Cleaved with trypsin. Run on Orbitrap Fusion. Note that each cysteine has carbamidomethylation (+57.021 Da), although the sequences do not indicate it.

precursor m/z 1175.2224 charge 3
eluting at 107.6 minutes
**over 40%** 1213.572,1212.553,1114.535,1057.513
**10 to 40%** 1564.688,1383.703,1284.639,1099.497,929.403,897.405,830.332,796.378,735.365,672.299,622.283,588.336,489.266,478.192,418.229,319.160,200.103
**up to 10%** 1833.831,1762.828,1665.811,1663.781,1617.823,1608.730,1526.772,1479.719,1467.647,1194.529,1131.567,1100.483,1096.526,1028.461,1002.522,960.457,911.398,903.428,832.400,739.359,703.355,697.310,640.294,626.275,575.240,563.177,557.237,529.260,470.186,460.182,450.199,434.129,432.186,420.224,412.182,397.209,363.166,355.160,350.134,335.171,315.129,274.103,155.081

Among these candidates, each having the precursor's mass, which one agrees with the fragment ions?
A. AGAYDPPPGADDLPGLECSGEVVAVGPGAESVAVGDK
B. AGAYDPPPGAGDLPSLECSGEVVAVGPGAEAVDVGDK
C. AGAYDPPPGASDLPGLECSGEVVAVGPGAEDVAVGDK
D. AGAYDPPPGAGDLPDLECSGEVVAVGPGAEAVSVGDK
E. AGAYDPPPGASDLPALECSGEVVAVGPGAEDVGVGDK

AGAYDPPPGASDLPGLECSGEVVAVGPGAEDVAVGDK, labeled C. Counting the matched b and y ions gives 10 for A, 19 for B, 22 for C, 8 for D and 9 for E.

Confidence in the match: 99%
Ions assigned: y(3) +GDK at 319.160, y(4) +V at 418.229, y(5) +A at 489.266, y(6) +V at 588.336, y(7) +D at 703.355, y(8) +E at 832.400, y(9) +A at 903.428, y(10) +G at 960.457, y(11) +P at 1057.513, y(11) 2+ at 529.260, y(12) +G at 1114.535, y(14) +AV at 1284.639, y(15) +V at 1383.703, b(3) +AGA at 200.103, b(4) +Y at 363.166, b(5) +D at 478.192, b(6) +P at 575.240, b(7) +P at 672.299, b(10) +PGA at 897.405, b(13) +SDL at 1212.553, b(16) +PGL at 1479.719, b(17) +E at 1608.730, y(12)-H2O at 1096.526, y(23)-NH3 2+ at 1099.497, b(5)-H2O at 460.182, b(6)-H2O at 557.237, b(13)-H2O at 1194.529, a(4) at 335.171, a(5) at 450.199, internal PG at 155.081, internal ASD at 274.103, internal AYD at 350.134, internal PGAE at 355.160, internal PGLE at 397.209, internal PPPGA at 420.224, internal PGAED at 470.186